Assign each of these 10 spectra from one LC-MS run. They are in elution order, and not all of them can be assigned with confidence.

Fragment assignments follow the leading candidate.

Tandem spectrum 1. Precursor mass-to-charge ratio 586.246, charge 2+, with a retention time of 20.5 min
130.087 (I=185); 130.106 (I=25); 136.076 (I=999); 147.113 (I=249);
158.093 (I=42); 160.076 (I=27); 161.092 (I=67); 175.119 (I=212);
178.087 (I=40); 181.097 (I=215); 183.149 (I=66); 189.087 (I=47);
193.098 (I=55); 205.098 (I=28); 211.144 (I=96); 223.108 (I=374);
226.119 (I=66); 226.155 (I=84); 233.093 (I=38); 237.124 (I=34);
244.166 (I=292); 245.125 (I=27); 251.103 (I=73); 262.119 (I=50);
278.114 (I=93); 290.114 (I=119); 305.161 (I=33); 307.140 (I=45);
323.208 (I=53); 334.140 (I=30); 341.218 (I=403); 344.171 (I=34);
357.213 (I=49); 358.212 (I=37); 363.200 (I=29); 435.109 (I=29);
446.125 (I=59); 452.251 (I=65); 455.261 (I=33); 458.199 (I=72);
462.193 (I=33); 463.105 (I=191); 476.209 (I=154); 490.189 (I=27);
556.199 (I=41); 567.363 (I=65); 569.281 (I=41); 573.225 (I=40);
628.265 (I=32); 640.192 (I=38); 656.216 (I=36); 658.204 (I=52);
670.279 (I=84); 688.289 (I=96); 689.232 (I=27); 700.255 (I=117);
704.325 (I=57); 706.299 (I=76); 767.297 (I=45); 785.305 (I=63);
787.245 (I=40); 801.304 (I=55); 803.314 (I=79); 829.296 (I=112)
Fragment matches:
  147.113 y1+
  244.166 y2+
  341.218 y3+
  706.299 y6+
  189.087 b2+
  130.087 y1-NH3+
  226.155 y2-H2O+
  323.208 y3-H2O+
  476.209 y4-H2O+
  688.289 y6-H2O+
  803.314 y7-NH3+
  334.140 b3-H2O+
  161.092 a2+
  223.108 internal SY-CO
  233.093 internal SY-H2O
  251.103 internal SY
  278.114 internal YN
  136.076 imm(Y)
Potential peptides: {"TSYNPDEPPK plus an aluminium ion in place of three protons (+23.958 Da), site not determined": 0.90}

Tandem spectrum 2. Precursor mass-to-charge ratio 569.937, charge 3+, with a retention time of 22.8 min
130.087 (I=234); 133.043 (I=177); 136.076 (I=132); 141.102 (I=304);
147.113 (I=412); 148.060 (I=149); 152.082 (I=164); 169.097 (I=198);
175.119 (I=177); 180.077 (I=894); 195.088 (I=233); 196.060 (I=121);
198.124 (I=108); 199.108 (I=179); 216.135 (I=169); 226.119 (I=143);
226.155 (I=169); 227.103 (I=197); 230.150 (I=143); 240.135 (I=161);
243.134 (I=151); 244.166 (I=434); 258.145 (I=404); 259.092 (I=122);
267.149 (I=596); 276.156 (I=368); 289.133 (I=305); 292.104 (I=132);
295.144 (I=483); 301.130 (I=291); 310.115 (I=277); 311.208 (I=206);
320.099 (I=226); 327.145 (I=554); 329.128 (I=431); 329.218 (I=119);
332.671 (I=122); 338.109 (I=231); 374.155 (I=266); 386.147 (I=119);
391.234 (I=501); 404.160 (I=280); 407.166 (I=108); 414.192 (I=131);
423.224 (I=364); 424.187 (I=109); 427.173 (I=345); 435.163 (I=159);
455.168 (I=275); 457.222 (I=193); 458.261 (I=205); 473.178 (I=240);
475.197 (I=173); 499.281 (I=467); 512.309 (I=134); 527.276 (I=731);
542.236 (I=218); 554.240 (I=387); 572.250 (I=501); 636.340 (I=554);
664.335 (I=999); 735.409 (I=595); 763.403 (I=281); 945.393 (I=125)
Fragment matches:
  148.060 y1+
  374.155 y3+
  945.393 y8+
  414.192 b3+
  527.276 b4+
  664.335 b5+
  332.671 b5++
  763.403 b6+
  259.092 y2-H2O+
  499.281 a4+
  636.340 a5+
  735.409 a6+
  133.043 imm(C(cam))
Potential peptides: {"RPC[Carbamidomethyl]LHVPAC[Carbamidomethyl]KDPEE": 0.85}
Order not fixed by the main ion series: R1-C3, P7-D11, P12-E13

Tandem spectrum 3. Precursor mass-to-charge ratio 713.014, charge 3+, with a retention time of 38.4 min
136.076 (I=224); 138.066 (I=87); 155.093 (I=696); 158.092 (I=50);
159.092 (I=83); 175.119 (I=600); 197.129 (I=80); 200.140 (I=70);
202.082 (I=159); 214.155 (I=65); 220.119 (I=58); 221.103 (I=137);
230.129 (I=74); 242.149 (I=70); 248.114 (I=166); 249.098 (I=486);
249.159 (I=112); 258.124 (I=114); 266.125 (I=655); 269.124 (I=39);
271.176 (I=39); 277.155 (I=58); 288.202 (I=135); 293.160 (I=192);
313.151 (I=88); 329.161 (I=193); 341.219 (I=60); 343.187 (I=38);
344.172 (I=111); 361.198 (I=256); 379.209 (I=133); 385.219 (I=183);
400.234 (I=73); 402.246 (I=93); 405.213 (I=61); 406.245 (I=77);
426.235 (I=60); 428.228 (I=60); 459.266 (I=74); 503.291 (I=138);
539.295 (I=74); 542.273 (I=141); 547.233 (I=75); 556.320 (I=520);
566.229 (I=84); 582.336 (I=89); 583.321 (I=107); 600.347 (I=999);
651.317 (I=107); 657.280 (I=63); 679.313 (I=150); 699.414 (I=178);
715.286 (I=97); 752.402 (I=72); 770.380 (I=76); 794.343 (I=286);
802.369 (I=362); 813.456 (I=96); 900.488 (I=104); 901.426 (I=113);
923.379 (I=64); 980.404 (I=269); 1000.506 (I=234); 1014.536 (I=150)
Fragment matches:
  175.119 y1+
  288.202 y2+
  402.246 y3+
  503.291 y4+
  600.347 y5+
  699.414 y6+
  813.456 y7+
  900.488 y8+
  1014.536 y9+
  266.125 b2+
  379.209 b3+
  542.273 b4+
  794.343 b6+
  923.379 b7+
  158.092 y1-NH3+
  271.176 y2-NH3+
  385.219 y3-NH3+
  582.336 y5-H2O+
  583.321 y5-NH3+
  248.114 b2-H2O+
  249.098 b2-NH3+
  361.198 b3-H2O+
  197.129 internal VP
  202.082 internal NS
  214.155 internal QL-CO
  242.149 internal QL
  249.159 internal LY-CO
  277.155 internal LY
  313.151 internal PTN
  405.213 internal QLY
  426.235 internal PTNI
  136.076 imm(Y)
Potential peptides: {"HQLYIDETVNSNVPTNIR with an aluminium ion in place of three protons (+23.958 Da); the site is not settled": 0.90}

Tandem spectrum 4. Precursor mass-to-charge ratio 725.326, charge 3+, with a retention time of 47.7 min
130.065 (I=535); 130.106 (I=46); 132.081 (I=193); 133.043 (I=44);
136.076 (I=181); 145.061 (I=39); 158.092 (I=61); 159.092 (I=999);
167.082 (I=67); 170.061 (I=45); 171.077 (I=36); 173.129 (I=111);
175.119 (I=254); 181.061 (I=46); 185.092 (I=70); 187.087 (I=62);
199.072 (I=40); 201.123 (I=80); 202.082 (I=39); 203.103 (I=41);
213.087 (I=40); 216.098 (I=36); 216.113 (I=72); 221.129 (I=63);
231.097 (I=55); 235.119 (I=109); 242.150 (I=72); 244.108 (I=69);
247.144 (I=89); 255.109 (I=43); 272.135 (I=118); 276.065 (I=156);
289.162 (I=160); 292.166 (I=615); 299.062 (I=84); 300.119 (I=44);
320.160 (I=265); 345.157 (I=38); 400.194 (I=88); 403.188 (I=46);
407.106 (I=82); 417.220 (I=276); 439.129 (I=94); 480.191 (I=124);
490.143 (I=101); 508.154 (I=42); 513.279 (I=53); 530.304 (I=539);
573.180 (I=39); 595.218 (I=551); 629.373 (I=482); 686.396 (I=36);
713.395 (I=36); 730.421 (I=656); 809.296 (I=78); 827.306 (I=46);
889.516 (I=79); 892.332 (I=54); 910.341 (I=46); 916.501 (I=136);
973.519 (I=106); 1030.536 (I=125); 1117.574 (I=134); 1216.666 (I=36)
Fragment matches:
  175.119 y1+
  289.162 y2+
  417.220 y3+
  530.304 y4+
  629.373 y5+
  730.421 y6+
  916.501 y7+
  973.519 y8+
  1030.536 y9+
  1117.574 y10+
  320.160 b2+
  480.191 b3+
  595.218 b4+
  827.306 b6+
  158.092 y1-NH3+
  272.135 y2-NH3+
  400.194 y3-NH3+
  513.279 y4-NH3+
  713.395 y6-NH3+
  809.296 b6-H2O+
  910.341 b7-H2O+
  292.166 a2+
  145.061 internal SG
  173.129 internal TV-CO
  185.092 internal TT-H2O
  201.123 internal TV
  202.082 internal SGG
  203.103 internal TT
  213.087 internal TE-H2O
  216.113 internal GW-CO
  231.097 internal TE
  242.150 internal IQ
  244.108 internal GW
  276.065 internal C[Carbamidomethyl]D
  345.157 internal GWT
  407.106 internal C[Carbamidomethyl]DM
  439.129 internal YC[Carbamidomethyl]D
  508.154 internal C[Carbamidomethyl]DMT
  133.043 imm(C(cam))
  136.076 imm(Y)
  159.092 imm(W)
Potential peptides: {"[Carbamidomethyl]-VYC[Carbamidomethyl]DMTTESGGWTVIQNR": 0.75}

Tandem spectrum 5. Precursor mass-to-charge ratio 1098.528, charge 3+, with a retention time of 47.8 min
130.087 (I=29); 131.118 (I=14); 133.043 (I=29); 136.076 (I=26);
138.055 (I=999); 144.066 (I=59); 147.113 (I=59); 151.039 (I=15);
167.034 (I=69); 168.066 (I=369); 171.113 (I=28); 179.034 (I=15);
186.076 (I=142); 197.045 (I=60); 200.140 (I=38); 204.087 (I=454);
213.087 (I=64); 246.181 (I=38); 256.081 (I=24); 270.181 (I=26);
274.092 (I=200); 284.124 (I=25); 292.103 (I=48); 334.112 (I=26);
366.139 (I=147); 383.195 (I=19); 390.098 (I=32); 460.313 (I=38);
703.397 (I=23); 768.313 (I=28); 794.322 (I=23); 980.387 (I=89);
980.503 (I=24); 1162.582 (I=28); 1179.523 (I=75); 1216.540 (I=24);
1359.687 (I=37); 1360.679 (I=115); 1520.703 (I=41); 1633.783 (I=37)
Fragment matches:
  147.113 y1+
  246.181 y2+
  460.313 y4+
  703.397 y6+
  1162.582 y10+
  1360.679 y12+
  1520.703 y13+
  1633.783 y14+
  200.140 b2+
  1179.523 b12+
  130.087 y1-NH3+
  133.043 imm(C(cam))
Potential peptides: {"KAPDAGGC[Carbamidomethyl]VHADPDLGVLC[Carbamidomethyl]PTGC[Carbamidomethyl]Q[Deamidated]LQDTLVK": 0.80, "KAPDAGGC[Carbamidomethyl]VHADPDLGVLC[Carbamidomethyl]PTGC[Carbamidomethyl]QLQ[Deamidated]DTLVK": 0.05}

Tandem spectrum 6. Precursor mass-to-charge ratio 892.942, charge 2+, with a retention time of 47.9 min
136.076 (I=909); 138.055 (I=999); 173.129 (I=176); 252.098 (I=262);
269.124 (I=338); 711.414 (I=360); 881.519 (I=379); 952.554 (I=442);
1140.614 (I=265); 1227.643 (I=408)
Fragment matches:
  711.414 y7+
  881.519 y9+
  952.554 y10+
  1140.614 y12+
  1227.643 y13+
  269.124 b3+
  252.098 b3-NH3+
Potential peptides: {"NGPMGTSGMAGLP[Oxidation]GLVGPR": 0.35}

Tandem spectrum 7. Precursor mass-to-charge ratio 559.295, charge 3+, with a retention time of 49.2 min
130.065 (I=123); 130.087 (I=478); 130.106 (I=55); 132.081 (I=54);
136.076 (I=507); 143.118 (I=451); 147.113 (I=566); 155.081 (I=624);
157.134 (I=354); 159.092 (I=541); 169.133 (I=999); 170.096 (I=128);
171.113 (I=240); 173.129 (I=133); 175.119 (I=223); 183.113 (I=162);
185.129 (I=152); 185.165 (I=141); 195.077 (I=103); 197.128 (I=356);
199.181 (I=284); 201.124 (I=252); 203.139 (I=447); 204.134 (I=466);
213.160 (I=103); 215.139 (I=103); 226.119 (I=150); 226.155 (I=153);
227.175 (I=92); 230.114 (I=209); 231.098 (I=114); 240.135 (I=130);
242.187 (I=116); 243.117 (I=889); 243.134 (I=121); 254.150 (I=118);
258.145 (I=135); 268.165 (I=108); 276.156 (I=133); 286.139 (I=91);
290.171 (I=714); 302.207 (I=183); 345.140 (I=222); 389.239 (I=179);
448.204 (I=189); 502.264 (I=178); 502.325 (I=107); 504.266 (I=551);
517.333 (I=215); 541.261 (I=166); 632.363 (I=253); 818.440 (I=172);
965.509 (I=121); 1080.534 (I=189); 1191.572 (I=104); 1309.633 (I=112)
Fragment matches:
  147.113 y1+
  276.156 y2+
  389.239 y3+
  517.333 y4+
  632.363 y5+
  818.440 y6+
  965.509 y7+
  1080.534 y8+
  1309.633 y10+
  171.113 b2+
  268.165 b3+
  130.087 y1-NH3+
  258.145 y2-H2O+
  1191.572 y9-NH3+
  143.118 a2+
  254.150 internal GPV
  345.140 internal TQD
  541.261 internal PVTQD
  159.092 imm(W)
Potential peptides: {"LGPVTQDFWDKLEK": 0.99}
Order not fixed by the main ion series: L1-G2, T5-Q6

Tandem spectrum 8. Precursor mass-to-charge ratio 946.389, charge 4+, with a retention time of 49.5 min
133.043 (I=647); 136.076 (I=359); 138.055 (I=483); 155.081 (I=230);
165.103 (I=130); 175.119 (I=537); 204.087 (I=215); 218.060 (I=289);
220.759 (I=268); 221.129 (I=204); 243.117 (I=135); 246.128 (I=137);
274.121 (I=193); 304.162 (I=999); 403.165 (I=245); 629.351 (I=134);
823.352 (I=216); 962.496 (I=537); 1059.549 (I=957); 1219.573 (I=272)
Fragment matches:
  175.119 y1+
  304.162 y2+
  962.496 y8+
  1059.549 y9+
  1219.573 y10+
  823.352 b7+
  155.081 internal PG
  218.060 internal GC[Carbamidomethyl]
  246.128 internal C[Carbamidomethyl]L-CO
  274.121 internal C[Carbamidomethyl]L
  403.165 internal C[Carbamidomethyl]LE
  133.043 imm(C(cam))
  136.076 imm(Y)
Potential peptides: {"TC[Carbamidomethyl]HSLSHPDEEC[Carbamidomethyl]DEVC[Carbamidomethyl]LEGC[Carbamidomethyl]FC[Carbamidomethyl]PPGLYLDER at M+1": 0.60}

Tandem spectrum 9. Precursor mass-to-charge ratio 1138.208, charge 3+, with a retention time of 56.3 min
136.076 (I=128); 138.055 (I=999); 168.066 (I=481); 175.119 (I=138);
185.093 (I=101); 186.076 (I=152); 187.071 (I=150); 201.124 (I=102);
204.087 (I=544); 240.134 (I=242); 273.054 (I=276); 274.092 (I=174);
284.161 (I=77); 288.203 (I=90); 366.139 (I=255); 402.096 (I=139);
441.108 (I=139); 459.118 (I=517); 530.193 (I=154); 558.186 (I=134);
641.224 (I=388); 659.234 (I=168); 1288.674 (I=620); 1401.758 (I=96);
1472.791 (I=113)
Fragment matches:
  175.119 y1+
  288.203 y2+
  1288.674 y11+
  1401.758 y12+
  1472.791 y13+
  273.054 b2+
  402.096 b3+
  459.118 b4+
  558.186 b5+
  659.234 b6+
  441.108 b4-H2O+
  641.224 b6-H2O+
  530.193 a5+
  185.093 internal PS
  187.071 internal EG
  201.124 internal VT
  136.076 imm(Y)
Potential peptides: {"C[Pyro-carbamidomethyl]EEGVTVTTPSMSGTGSYLALPALTNTHHELR": 0.40}

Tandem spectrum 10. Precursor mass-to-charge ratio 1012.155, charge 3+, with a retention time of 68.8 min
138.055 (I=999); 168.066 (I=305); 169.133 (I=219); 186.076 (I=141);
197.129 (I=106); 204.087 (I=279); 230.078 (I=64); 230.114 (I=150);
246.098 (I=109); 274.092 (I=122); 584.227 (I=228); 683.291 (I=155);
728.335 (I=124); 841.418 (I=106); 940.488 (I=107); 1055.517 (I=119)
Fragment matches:
  230.114 y2+
  584.227 y5+
  683.291 y6+
  728.335 b6+
  841.418 b7+
  940.488 b8+
  1055.517 b9+
Potential peptides: {"HLDFNTLVDNISVDPVTGDLWVGC[Carbamidomethyl]HPN": 0.90}
Order not fixed by the main ion series: H1-T6, N10-W21, G23-H25, P26-N27

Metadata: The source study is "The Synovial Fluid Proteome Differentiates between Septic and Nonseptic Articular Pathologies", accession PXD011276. The biological source of the sample is Equus caballus. The study profiles the equine synovial fluid proteome to find protein markers that separate septic from non-septic joint disease, and osteoarthritis from osteochondrosis. Synovial fluid from clinically diagnosed horses and from healthy abattoir joints was compared by label-free quantitative proteomics. The runs here cover the healthy, osteoarthritis and osteochondrosis groups. Experimental condition: material: synovial fluid; health: osteoarthritis; extract: ProteoMiner low-abundance protein enrichment, on-bead tryptic digest. Digestion: trypsin. Note that the instrument was Q Exactive.